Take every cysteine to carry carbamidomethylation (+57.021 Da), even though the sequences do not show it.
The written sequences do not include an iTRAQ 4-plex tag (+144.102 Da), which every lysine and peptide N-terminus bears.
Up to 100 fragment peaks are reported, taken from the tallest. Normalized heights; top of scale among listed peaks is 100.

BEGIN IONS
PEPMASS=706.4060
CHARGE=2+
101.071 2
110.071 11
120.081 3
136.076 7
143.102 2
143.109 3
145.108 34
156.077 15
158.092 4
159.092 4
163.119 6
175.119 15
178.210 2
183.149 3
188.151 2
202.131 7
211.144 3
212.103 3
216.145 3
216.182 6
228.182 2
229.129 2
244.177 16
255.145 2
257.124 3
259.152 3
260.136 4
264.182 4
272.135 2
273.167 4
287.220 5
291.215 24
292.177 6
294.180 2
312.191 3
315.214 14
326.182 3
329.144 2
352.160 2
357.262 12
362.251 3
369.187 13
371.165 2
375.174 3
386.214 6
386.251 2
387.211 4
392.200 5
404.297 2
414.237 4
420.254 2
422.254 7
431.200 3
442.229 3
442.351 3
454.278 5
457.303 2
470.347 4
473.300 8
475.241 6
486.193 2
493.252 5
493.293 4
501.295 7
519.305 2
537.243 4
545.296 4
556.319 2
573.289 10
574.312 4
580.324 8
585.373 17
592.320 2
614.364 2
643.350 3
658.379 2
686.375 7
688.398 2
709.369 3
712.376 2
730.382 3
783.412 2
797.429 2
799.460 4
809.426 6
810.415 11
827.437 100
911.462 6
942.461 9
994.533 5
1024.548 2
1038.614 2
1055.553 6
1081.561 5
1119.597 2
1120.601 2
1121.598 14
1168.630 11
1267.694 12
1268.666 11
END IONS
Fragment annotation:
175.119	y1 +R
386.214	y3 +PN
556.319	y5 +GL
643.350	y6 +S
730.382	y7 +S
827.437	y8 +P
942.461	y9 +D
1055.553	y10 +I
1168.630	y11 +L
244.177	b1 +V
357.262	b2 +L
470.347	b3 +I
585.373	b4 +D
158.092	y1-NH3
272.135	y2-NH3
369.187	y3-NH3
712.376	y7-H2O
809.426	y8-H2O
810.415	y8-NH3
216.182	a1
442.351	a3
329.144	internal PSSG
442.229	internal PSSGL
145.108	tag ion
Possible sequences:
1) VLIDPSSGLPNR (0.99)
Elemental formula: C59[13C]3H106N17[15N]O19
Theoretical neutral mass: 1410.7953 Da
Matched intensity: 45%
Backbone bonds with an ion: 9 of 11

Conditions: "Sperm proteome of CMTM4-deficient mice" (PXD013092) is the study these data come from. The sample derives from Mus musculus. Conditions of this sample: material: sperm; itraq mix: Cmtm4 knockout and wild type. Digestion protease: trypsin. Instrument: Q Exactive.